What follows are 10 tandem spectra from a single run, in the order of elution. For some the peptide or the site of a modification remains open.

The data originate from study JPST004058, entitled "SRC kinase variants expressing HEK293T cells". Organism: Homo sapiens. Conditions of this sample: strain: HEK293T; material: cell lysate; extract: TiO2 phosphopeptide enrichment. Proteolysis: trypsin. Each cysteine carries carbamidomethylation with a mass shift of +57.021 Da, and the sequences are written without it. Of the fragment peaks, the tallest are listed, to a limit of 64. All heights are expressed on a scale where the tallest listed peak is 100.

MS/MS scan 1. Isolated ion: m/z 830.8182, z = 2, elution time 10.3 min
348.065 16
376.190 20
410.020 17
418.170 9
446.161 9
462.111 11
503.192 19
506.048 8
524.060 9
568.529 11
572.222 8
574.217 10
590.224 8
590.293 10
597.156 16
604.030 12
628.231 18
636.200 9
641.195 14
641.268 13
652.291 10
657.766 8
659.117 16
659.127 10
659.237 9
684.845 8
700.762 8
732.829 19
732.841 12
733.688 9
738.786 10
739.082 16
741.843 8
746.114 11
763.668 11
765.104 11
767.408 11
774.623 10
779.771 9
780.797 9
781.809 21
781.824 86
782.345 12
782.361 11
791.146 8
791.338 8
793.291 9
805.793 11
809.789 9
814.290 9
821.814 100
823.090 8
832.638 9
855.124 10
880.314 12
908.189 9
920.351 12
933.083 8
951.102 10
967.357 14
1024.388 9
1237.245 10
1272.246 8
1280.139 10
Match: QGGYGGSSSSSS(ph)YGSGR
Confidence: 0.30
Close rivals: QGGYGGSSSSSSY(ph)GSGR 0.30; QGGYGGSSSSS(ph)SYGSGR 0.20; QGGYGGSSSSSSYGS(ph)GR 0.10; none of these 0.10
The fragments leave the site open.
Annotation (best match): 376.190 y4, 446.161 b5-NH3, 503.192 b6-NH3, 590.224 b7-NH3, 628.231 y13++, 700.762 y14-H2O++, 781.824 p-H3PO4++, 782.345 y8-H3PO4, 793.291 y7, 821.814 p-H2O++, 880.314 y8, 967.357 y9, 1024.388 b12-H3PO4

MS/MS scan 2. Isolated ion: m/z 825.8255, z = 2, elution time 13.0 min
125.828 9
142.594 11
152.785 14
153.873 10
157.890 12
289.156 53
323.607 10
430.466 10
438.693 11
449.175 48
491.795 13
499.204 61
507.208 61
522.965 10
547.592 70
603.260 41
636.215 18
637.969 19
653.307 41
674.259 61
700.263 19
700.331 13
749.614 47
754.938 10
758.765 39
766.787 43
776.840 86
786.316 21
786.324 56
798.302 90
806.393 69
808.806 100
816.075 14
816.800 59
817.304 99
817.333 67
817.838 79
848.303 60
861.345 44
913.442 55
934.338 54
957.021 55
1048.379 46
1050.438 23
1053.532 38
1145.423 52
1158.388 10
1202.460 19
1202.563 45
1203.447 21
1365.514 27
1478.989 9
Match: GGGNYGPGGSGGSGGY(ph)GGR
Confidence: 0.80
Close rivals: none of these 0.20
Annotation: 289.156 y3, 449.175 b5, 674.259 y15-H2O++, 700.263 b9-NH3, 786.316 b10-H2O, 816.800 p-H2O++, 817.304 p-NH3++, 861.345 b11, 934.338 y10, 1048.379 y12, 1145.423 y13, 1202.460 y14, 1365.514 y15

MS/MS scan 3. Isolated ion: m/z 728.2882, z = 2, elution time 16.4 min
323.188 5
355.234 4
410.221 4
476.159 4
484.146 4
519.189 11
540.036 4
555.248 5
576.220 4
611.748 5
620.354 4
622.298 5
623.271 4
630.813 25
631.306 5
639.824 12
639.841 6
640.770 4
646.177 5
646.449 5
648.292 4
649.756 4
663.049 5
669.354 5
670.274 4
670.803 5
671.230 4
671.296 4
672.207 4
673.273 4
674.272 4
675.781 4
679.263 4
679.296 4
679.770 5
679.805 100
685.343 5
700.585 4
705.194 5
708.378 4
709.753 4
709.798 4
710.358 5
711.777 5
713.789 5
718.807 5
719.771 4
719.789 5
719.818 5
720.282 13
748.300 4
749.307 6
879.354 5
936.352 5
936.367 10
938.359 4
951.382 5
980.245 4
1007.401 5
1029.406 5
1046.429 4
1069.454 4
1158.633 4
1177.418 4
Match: CASQAGMTAY(ph)GTR at M+2
Confidence: 0.75
Close rivals: CASQAGMTAYGT(ph)R at M+2 0.05; none of these 0.20
The fragments leave the site open.
Annotation (best match): 576.220 y4, 611.748 y11++, 748.300 y6, 749.307 y6 13C, 879.354 y7, 936.367 y8, 1007.401 y9

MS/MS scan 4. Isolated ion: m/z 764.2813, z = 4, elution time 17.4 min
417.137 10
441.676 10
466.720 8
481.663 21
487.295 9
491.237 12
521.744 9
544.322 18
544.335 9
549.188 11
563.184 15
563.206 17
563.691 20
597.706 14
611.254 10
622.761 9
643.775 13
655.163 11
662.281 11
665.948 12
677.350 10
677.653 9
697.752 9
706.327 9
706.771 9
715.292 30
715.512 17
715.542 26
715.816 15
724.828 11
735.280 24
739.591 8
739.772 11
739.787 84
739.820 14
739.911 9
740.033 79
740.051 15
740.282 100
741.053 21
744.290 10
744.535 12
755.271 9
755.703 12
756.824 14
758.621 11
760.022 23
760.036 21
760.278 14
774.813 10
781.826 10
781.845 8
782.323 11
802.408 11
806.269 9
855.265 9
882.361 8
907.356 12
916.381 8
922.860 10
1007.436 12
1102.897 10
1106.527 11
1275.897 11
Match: RGRS(ph)TDEY(ph)S(ph)EADEEEEEEEGKPSR
Confidence: 0.40
Close rivals: RGRS(ph)T(ph)DEYS(ph)EADEEEEEEEGKPSR 0.15; RGRST(ph)DEY(ph)S(ph)EADEEEEEEEGKPSR 0.15; none of these 0.30
The fragments leave the site open.
Annotation (best match): 441.676 b7++, 487.295 y4, 521.744 y9-H2O++, 544.322 y5, 563.184 b8++, 597.706 b9-H3PO4++, 697.752 b11-H3PO4++, 735.280 b6-H2O, 739.787 p-H3PO4++++, 740.033 p-H3PO4++++ 13C, 740.282 p-H3PO4++++ 13C2, 760.022 p-NH3++++, 760.278 p-NH3++++ 13C, 781.826 y13++, 782.323 y13++ 13C, 802.408 y7, 806.269 y19+++, 882.361 b7, 916.381 y16-H3PO4++, 1275.897 b20-NH3++

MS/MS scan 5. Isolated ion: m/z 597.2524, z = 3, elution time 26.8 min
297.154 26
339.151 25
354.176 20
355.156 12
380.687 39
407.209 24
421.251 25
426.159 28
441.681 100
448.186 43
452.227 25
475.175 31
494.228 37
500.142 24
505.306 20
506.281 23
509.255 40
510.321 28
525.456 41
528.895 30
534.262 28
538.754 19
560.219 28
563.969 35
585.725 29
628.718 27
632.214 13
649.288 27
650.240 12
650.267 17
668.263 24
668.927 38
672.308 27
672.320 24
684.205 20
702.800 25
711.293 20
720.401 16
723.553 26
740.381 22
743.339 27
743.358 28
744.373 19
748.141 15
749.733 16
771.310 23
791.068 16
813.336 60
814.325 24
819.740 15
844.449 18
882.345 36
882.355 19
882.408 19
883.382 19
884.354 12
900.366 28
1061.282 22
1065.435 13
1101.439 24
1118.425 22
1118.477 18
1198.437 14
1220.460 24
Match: IHVY(ph)GYSM(ox)AYGPAQH
Confidence: 0.95
Chemical formula: C78H109N20O25PS
Matched intensity: 25%
Bonds covered: 7 of 14
Annotation: 297.154 int(PAQ), 354.176 int(GPAQ), 441.681 b7-H2O++, 452.227 y4, 509.255 y5, 650.267 b5, 672.308 y6, 743.339 y7, 813.336 b6, 882.355 b7-H2O, 900.366 b7, 1118.425 b9

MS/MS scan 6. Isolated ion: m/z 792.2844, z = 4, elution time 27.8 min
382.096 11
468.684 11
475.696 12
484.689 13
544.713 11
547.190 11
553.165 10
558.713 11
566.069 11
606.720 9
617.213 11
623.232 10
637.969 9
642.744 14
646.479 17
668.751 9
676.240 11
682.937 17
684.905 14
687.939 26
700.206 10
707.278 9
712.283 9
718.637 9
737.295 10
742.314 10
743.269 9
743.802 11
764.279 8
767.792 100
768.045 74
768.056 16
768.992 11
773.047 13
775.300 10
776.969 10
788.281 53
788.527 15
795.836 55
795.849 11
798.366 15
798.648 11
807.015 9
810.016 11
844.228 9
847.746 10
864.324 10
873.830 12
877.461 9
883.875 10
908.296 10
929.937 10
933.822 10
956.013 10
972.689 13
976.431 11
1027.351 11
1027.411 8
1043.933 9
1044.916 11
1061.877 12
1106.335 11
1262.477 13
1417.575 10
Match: no reliable match

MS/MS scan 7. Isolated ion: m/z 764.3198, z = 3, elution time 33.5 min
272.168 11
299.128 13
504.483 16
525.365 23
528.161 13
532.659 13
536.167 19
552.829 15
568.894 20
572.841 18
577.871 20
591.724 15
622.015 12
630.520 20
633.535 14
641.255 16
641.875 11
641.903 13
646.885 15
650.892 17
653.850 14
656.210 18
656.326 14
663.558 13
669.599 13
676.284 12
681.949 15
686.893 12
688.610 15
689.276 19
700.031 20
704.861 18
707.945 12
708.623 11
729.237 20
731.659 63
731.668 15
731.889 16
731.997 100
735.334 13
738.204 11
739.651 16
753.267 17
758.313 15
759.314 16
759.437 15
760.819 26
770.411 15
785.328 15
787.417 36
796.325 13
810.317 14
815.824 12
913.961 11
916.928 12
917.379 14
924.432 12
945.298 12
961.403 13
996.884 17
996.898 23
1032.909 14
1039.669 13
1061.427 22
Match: GLGACTLLGS(ph)PRHS(ph)PSTS(ph)PR
Confidence: 0.45
Close rivals: GLGACTLLGS(ph)PRHS(ph)PS(ph)TSPR 0.10; none of these 0.45
The fragments leave the site open.
Annotation (best match): 272.168 y2, 641.255 y10++, 688.610 y17+++, 731.659 p-H3PO4+++, 731.997 p-H3PO4+++ 13C, 735.334 b14-H3PO4++, 753.267 y12++, 758.313 p-H2O+++, 760.819 y13-H3PO4++, 961.403 b18-H3PO4++, 996.898 y16++

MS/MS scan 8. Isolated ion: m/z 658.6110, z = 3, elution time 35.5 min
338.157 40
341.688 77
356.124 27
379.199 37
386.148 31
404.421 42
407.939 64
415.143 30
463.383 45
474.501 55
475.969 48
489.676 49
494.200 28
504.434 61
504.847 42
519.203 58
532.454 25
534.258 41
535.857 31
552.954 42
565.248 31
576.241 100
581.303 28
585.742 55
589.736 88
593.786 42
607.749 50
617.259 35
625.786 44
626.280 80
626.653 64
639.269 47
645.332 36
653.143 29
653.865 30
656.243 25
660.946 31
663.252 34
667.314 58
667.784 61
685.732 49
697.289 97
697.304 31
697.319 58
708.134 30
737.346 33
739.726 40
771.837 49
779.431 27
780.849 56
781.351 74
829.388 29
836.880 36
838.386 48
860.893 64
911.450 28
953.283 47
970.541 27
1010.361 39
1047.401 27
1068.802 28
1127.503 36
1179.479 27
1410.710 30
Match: no confident match

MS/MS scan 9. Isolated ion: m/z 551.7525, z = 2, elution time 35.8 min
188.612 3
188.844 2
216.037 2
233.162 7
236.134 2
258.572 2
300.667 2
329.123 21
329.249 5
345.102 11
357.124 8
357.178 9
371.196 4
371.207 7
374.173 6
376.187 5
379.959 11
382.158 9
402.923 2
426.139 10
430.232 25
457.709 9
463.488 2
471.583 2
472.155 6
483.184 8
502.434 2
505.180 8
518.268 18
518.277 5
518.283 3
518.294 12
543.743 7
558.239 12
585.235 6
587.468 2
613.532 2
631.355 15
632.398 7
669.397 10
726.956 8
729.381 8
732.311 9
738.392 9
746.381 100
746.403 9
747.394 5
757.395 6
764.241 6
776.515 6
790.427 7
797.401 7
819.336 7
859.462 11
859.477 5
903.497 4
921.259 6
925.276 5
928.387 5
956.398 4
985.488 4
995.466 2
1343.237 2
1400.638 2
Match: Y(ph)LDLFSHK
Confidence: 0.99
Chemical formula: C49H72N11O16P
Matched intensity: 44%
Bonds covered: 7 of 7
Annotation: 329.123 a2, 357.124 b2, 371.207 y3, 376.187 int(DLF), 430.232 y7++, 472.155 b3, 518.277 y4, 585.235 b4, 631.355 y5, 732.311 b5, 746.381 y6, 819.336 b6, 859.462 y7, 956.398 b7

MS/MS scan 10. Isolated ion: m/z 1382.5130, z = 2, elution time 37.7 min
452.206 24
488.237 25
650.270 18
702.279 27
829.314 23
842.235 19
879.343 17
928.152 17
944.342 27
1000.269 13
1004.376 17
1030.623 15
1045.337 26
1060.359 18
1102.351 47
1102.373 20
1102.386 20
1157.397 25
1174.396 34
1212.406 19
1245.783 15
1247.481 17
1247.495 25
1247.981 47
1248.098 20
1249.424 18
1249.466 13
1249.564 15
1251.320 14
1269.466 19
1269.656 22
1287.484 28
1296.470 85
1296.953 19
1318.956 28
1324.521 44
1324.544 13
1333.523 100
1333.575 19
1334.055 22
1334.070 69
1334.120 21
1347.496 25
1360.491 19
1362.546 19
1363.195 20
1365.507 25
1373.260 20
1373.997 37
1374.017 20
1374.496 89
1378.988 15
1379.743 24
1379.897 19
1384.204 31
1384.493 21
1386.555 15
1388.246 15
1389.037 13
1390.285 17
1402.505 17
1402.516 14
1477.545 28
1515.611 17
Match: ATPAEDDEDDDIDLFGS(ph)DNEEEDK
Confidence: 0.90
Chemical formula: C108H159N26O57P
Matched intensity: 45%
Bonds covered: 10 of 23
Annotation: 452.206 b5-H2O, 829.314 b8, 944.342 b9, 1004.376 y9-H3PO4, 1045.337 y8, 1102.351 y9, 1174.396 b11, 1212.406 y20++, 1247.481 y22-H3PO4++, 1247.981 y22-H3PO4++ 13C, 1249.424 y10, 1269.466 b12-H2O, 1287.484 b12, 1296.470 y22++, 1333.523 p-H3PO4++, 1373.997 p-NH3++, 1374.496 p-NH3++ 13C, 1384.493 b13-H2O, 1402.516 b13, 1477.545 y12, 1515.611 b14